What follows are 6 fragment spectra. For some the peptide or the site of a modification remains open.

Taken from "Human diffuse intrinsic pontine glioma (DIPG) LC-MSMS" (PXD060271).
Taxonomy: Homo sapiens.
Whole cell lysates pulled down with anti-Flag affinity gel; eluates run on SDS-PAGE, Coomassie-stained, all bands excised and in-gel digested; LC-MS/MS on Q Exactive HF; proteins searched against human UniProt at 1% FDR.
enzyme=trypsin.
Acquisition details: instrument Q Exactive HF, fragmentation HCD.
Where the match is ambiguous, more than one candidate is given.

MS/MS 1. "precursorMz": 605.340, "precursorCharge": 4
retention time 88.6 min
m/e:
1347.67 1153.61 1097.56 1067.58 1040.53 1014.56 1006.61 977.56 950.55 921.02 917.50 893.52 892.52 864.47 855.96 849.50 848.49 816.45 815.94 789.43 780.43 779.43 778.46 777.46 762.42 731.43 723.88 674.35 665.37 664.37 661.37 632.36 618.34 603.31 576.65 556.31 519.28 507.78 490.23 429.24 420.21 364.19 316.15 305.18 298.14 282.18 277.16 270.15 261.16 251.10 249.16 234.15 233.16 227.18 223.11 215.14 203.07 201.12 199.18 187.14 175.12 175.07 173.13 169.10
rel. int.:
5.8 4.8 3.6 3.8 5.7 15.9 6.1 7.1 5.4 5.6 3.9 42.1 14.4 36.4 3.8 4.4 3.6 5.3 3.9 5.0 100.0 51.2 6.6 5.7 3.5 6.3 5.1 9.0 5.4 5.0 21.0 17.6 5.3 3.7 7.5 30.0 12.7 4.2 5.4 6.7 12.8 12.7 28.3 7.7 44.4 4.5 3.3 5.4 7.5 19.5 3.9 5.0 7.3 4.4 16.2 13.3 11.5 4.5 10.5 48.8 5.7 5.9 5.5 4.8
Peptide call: TLSYLLPAIVH(cam)INHQPFLER (0.70)
Assignments: 175.12 = y1, 661.37 = y5, 789.43 = y6, 1040.53 = y8, 1153.61 = y9, 674.35 = y10^2+, 723.88 = y11^2+, 780.43 = y12^2+, 815.94 = y13^2+, 864.47 = y14^2+, 576.65 = y14^3+, 921.02 = y15^2+, 977.56 = y16^2+, 215.14 = b2, 855.96 = y14-NH3^2+, 187.14 = a2, 282.18 = LPA internal, 364.19 = LSY internal, 816.45 = y13^2+ M+1

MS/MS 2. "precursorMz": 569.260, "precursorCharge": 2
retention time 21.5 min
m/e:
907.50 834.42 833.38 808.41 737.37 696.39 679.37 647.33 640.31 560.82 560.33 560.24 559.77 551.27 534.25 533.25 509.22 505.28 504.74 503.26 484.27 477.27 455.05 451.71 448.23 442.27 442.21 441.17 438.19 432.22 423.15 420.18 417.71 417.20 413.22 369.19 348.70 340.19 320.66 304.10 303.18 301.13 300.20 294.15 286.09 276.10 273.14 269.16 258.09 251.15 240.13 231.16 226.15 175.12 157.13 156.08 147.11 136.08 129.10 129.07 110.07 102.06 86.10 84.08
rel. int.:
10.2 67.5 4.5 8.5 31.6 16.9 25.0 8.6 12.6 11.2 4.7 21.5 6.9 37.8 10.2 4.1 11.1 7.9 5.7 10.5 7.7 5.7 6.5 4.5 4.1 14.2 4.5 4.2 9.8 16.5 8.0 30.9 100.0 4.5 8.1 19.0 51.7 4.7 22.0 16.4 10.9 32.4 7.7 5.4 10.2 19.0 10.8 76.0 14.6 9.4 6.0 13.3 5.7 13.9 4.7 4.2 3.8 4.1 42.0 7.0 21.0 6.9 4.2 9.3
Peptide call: EC(pam)PPHAEQR (0.90)
Assignments: 175.12 = y1, 303.18 = y2, 432.22 = y3, 503.26 = y4, 640.31 = y5, 320.66 = y5^2+, 737.37 = y6, 369.19 = y6^2+, 834.42 = y7, 417.71 = y7^2+, 504.74 = y8^2+, 304.10 = b2, 286.09 = b2-H2O, 102.06 = a1, 276.10 = a2, 110.07 = imm(H)

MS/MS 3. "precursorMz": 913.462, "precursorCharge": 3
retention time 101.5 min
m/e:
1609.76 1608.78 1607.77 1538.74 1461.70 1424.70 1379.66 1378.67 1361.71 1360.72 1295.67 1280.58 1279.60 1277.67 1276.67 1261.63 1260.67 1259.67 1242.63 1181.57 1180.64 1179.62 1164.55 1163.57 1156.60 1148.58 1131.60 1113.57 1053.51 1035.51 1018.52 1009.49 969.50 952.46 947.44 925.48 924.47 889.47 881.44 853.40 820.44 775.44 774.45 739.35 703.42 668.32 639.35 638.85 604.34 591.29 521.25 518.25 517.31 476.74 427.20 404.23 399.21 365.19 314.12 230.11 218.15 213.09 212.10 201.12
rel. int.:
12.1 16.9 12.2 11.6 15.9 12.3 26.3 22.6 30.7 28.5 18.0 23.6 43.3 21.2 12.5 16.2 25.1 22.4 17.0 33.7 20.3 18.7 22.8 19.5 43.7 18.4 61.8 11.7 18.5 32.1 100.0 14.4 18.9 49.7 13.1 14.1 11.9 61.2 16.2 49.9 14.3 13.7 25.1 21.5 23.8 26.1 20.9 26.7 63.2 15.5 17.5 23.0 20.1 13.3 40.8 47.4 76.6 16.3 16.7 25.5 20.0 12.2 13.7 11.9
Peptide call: C(pyrocam)LGIPNTAHFANVTQIEDAVSLWAK (0.70)
Assignments: 218.15 = y2, 404.23 = y3, 517.31 = y4, 604.34 = y5, 703.42 = y6, 774.45 = y7, 889.47 = y8, 1018.52 = y9, 1131.60 = y10, 1259.67 = y11, 1360.72 = y12, 1156.60 = y21^2+, 314.12 = b3, 427.20 = b4, 739.35 = b7, 947.44 = b9, 1279.60 = b12, 1378.67 = b13, 1607.77 = b15, 201.12 = y2-NH3, 1242.63 = y11-NH3, 1461.70 = b14-H2O, 1009.49 = b19-H2O^2+, 399.21 = a4, 212.10 = PN internal, 230.11 = TQ internal, 521.25 = PNTAH internal, 1260.67 = y11 M+1, 1361.71 = y12 M+1, 1608.78 = b15 M+1

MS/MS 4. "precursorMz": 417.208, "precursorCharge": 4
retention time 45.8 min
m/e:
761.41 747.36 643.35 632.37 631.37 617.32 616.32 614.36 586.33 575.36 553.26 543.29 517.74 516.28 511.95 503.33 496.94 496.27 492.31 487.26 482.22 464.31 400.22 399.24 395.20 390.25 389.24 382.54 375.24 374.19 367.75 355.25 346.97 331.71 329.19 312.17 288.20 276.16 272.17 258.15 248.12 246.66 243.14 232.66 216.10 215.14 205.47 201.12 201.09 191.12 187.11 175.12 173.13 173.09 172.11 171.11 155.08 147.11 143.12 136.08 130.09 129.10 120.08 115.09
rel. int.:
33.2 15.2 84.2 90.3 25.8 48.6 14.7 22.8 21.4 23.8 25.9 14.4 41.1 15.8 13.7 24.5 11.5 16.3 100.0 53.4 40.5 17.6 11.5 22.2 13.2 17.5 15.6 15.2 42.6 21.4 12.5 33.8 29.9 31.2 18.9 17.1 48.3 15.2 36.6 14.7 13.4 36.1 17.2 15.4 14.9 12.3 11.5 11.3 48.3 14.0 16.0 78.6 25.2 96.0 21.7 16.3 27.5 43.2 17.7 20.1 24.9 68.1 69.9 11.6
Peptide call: ATVAAFAASEGH(cam)SHPR (0.65); else ATVAAFAASEGHSH(cam)PR (0.05)
Localization is not certain.
Assignments under the best match: 175.12 = y1, 272.17 = y2, 496.27 = y4, 747.36 = y6, 374.19 = y6^2+, 482.22 = y8^2+, 517.74 = y9^2+, 553.26 = y10^2+, 173.09 = b2, 155.08 = b2-H2O, 543.29 = b6-H2O, 120.08 = imm(F)

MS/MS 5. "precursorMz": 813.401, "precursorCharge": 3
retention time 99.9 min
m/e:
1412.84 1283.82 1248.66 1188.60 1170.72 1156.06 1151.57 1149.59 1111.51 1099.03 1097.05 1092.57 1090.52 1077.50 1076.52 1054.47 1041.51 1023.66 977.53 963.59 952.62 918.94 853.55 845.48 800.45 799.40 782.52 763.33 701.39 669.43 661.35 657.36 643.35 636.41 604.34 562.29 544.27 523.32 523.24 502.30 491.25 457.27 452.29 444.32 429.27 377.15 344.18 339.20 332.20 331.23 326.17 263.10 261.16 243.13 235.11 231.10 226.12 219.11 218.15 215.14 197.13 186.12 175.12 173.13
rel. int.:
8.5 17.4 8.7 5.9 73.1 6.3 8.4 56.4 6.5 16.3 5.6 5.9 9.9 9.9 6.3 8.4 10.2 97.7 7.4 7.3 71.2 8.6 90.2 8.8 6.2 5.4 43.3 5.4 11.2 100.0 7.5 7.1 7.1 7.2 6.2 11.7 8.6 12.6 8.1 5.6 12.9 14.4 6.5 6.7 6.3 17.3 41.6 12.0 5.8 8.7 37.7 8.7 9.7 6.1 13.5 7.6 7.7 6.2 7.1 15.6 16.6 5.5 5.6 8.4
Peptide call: none found

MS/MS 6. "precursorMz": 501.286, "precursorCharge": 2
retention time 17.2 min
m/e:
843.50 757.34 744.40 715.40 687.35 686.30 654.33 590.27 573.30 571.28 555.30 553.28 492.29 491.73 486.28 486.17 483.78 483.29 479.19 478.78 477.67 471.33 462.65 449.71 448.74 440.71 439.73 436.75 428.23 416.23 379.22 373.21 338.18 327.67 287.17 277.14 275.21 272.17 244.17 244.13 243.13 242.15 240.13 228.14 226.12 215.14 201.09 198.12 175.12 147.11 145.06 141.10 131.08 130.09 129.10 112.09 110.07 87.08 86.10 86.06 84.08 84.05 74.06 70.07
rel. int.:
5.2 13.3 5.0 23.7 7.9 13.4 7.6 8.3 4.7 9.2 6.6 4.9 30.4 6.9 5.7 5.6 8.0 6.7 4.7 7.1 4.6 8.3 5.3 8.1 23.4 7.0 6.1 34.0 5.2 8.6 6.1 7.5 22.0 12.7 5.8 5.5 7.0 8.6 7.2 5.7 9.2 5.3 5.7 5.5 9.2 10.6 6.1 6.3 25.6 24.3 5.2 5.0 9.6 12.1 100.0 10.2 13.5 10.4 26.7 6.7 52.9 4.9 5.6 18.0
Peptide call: (cam)-TKDEPVKK (0.50); else TK(cam)DEPVKK (0.10)
Localization is not certain.
Assignments under the best match: 147.11 = y1, 275.21 = y2, 471.33 = y4, 715.40 = y6, 843.50 = y7, 287.17 = b2, 428.23 = b7^2+, 129.10 = y1-H2O, 130.09 = y1-NH3, 131.08 = a1, 492.29 = p-H2O^2+, 70.07 = imm(P), 74.06 = imm(T), 84.05 = imm(E-H2O), 84.08 = imm(K-NH3)